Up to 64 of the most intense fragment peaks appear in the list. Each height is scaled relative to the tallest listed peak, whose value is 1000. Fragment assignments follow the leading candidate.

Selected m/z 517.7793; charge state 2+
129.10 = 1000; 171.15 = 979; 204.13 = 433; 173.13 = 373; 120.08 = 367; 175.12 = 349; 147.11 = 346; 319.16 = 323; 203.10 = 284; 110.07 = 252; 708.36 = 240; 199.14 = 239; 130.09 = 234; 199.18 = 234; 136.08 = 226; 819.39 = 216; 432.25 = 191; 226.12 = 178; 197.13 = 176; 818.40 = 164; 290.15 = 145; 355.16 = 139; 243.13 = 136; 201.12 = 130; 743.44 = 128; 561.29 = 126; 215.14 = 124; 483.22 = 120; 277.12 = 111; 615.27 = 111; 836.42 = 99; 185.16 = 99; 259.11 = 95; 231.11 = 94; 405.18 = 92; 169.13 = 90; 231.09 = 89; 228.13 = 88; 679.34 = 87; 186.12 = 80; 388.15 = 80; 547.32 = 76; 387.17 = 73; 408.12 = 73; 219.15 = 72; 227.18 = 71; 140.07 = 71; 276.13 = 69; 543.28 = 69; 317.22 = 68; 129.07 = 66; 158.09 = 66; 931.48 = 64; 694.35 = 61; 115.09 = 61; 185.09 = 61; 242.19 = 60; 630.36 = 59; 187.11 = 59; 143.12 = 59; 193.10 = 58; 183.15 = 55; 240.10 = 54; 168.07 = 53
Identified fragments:
| m/z | ion |
|---|---|
| 120.08 | immonium F |
| 129.10 | y1-H2O |
| 130.09 | y1-NH3 |
| 147.11 | y1 |
| 171.15 | a2 |
| 186.12 | y2-H2O |
| 187.11 | y2-NH3 |
| 199.14 | b2 |
| 204.13 | y2 |
| 319.16 | y3 |
| 387.17 | internal QFE-H2O |
| 405.18 | internal QFE |
| 432.25 | y4 |
| 543.28 | y5-H2O |
| 561.29 | y5 |
| 708.36 | y6 |
| 818.40 | y7-H2O |
| 819.39 | y7-NH3 |
| 836.42 | y7 |
Proposed sequence: VVQFEIDGK
P(correct): 99%
Mods: none
Theoretical neutral mass: 1033.5444 Da
Precursor error: -0.4 ppm
Matched intensity: 51%
Observed mass: 1033.544 Da

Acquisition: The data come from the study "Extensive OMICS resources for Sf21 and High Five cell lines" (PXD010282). Species listed for the study: Spodoptera frugiperda and Trichoplusia ni. The sample: strain: Sf21; material: cells; extract: tryptic peptides, high pH reversed-phase prefractionated; method: MaxQuant Andromeda peak list, HCD FTMS. Digestion of the proteins employed trypsin. Processing: isotope clusters collapsed and converted to charge 1; other peaks left as measured.